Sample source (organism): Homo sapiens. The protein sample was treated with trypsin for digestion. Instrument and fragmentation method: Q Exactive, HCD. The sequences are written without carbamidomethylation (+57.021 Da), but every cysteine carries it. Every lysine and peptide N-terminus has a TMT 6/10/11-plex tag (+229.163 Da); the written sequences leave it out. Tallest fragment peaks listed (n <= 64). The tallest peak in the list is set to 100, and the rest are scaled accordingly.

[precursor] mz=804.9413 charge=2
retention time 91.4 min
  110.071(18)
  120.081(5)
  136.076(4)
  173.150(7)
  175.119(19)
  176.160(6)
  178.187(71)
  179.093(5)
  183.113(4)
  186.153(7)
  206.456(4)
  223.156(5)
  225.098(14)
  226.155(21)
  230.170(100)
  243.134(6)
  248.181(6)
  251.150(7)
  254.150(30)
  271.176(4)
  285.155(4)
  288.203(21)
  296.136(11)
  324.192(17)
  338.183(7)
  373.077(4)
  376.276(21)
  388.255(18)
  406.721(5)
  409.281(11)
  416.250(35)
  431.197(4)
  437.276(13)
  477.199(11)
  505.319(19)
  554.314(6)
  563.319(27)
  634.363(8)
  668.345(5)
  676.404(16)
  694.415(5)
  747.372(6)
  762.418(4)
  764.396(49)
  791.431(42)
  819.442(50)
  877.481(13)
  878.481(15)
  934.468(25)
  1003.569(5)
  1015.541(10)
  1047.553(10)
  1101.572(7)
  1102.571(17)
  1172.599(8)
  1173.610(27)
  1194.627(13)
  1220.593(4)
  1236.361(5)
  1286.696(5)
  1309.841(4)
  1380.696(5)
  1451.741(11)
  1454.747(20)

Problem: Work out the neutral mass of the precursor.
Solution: The m/z less the proton mass (1.00728), all multiplied by 2, is 1607.868 Da.

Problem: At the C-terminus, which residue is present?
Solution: K (lysine).

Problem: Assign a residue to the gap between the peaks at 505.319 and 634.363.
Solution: Subtraction gives 129.044, which matches the residue mass of glutamate (E) (129.043).

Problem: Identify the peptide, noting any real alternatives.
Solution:
1. WFLNGQEEK [high, 99%]

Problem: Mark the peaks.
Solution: 230.170 -> whole tag | 819.442 -> y5 | 416.250 -> b1 | 563.319 -> b2 | 376.276 -> y1 | 505.319 -> y2 | 388.255 -> a1 | 676.404 -> b3 | 634.363 -> y3 | 120.081 -> imm. F | 762.418 -> y4 | 285.155 -> internal LNG

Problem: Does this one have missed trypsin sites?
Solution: No, none.

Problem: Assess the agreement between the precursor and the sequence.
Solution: Calculated m/z: 804.9429; error: -2.0 ppm.

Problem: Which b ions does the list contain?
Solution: b1, b2 and b3.